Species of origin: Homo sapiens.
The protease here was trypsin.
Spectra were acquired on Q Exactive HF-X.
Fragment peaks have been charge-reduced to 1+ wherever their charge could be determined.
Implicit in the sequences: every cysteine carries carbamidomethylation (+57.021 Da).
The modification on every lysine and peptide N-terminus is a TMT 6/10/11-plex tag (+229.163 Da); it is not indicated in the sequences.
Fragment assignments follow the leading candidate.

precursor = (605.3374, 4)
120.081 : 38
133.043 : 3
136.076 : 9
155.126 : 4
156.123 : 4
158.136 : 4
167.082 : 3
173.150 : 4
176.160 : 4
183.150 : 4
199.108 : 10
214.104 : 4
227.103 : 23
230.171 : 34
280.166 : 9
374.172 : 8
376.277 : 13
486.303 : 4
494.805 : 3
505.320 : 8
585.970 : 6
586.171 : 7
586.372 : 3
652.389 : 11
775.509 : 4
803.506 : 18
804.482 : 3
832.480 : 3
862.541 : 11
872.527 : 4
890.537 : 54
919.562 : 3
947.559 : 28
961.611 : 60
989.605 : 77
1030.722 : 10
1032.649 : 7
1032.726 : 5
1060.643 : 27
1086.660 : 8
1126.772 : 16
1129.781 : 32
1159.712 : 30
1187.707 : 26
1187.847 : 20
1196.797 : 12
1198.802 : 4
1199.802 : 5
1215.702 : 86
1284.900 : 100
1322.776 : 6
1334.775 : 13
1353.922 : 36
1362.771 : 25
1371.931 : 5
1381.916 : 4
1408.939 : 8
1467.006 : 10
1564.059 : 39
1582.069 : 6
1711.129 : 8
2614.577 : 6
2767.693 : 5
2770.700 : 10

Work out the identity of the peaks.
{"376.28": "y1 +K", "505.32": "y2 +E", "652.39": "y3 +F", "947.56": "b5", "1060.64": "b6 +I", "1159.71": "b7 +V", "1322.78": "b8 +Y", "919.56": "a5", "1032.65": "a6", "120.08": "imm F", "133.04": "imm C(cam)", "136.08": "imm Y", "230.17": "intact tag"}

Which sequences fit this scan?
KSSGEIVYCGQVFEK (very likely); else KSSEGIVYCGQVFEK (long shot)

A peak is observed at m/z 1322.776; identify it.
m/z 1322.776: b8, the first 8 residues (KSSGEIVY), charge 1+.

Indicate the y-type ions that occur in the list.
y1, y2 and y3.

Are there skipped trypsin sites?
n = 1; after K1.

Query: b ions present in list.
b5, b6, b7 and b8.